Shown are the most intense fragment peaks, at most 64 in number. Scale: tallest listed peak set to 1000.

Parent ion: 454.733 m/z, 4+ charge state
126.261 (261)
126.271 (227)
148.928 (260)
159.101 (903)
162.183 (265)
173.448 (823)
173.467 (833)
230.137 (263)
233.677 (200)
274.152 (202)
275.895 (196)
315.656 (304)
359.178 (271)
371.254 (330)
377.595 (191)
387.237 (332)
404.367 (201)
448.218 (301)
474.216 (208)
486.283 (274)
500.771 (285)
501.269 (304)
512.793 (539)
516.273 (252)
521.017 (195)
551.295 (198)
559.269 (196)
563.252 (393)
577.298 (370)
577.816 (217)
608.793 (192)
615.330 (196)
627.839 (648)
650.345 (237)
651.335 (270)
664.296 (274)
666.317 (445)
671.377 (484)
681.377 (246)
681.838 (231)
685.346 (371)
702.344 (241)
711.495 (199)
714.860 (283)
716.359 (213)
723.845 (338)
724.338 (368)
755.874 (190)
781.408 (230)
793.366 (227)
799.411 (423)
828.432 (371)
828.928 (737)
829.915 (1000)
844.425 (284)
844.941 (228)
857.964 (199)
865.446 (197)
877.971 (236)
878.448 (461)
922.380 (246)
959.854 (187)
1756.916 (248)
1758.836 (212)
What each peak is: z1 (159.101), z3 (371.254), c4 (448.218), z4 (486.283), z8^2 (512.793), c5 (563.252), z10^2 (627.839), c6 (664.296), c11^2 (666.317), z11^2 (685.346), c12^2 (723.845), z13^2 (799.411), c14^2 (829.915), c8 (922.380)
Assignment: AMEVDTEERPRDLVR, firm
Modifications: none
Theoretical neutral mass: 1814.8945 Da
From protein: Nucleolar protein 16 (Nop16, Q9CPT5)
Location: 75-89
Taxon: Mus musculus
Order not shown by the fragments: A1-M2, E3-V4, R9-R11, L13-V14

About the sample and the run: The analysed material came from Mus musculus. The sample: run type: fraction series; strain: C57BL/6; material: cerebellum; extract: synaptosome fraction; treatment: DSSO cross-linking; fraction: SCX fraction 19. Proteins were cut into peptides with trypsin. The peptide ions were fragmented by ETD; the mass spectrometer was LTQ Orbitrap Elite.